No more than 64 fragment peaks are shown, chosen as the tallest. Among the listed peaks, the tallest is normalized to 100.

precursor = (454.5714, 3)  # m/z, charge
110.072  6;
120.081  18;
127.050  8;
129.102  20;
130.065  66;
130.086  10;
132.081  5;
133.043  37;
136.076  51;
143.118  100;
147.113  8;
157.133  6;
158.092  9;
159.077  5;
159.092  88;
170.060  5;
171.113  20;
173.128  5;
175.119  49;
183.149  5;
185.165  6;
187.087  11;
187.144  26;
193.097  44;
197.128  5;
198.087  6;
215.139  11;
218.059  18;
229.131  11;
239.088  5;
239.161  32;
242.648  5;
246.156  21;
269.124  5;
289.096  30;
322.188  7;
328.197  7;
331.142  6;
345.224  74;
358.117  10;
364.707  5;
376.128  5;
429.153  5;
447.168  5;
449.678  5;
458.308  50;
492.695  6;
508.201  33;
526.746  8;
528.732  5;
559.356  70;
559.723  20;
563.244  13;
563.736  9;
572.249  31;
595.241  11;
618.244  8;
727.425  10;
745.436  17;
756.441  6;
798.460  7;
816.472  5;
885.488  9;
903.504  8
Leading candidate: GIC(cam)GASAWTIVAR
Confidence in the match: confident, 99%
Mass error: +0.2 ppm | Intensity explained: 58% | Bond coverage: 10 of 12 | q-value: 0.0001
Explained peaks:
133.043	C(cam) immonium
143.118	a2
158.092	y1-NH3
159.077	int(AS)
159.092	W immonium
171.113	b2
175.119	y1
187.144	int(TI-CO)
197.128	int(TI-H2O)
215.139	int(TI)
218.059	int(C(cam)G)
229.131	y2-NH3
246.156	y2
289.096	int(C(cam)GA)
328.197	y3-NH3
331.142	b3
345.224	y3
364.707	y6-NH3++
376.128	int(C(cam)GAS)
458.308	y4
559.356	y5
727.425	y6-H2O
745.436	y6
798.460	y7-H2O
816.472	y7
885.488	y8-H2O
903.504	y8

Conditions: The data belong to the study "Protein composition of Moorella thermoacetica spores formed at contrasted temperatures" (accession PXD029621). Taxonomy: Moorella thermoacetica ATCC 39073. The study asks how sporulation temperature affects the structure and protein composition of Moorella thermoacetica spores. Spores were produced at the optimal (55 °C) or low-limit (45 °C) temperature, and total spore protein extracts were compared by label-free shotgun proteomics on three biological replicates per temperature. Sample details: strain: ATCC 39073; material: spores; treatment: sporulation at 55 °C; medium: meat liver agar; extract: total spore protein extract. The sample was digested using trypsin. The mass spectrometer used was Exactive Plus, with HCD as the fragmentation method.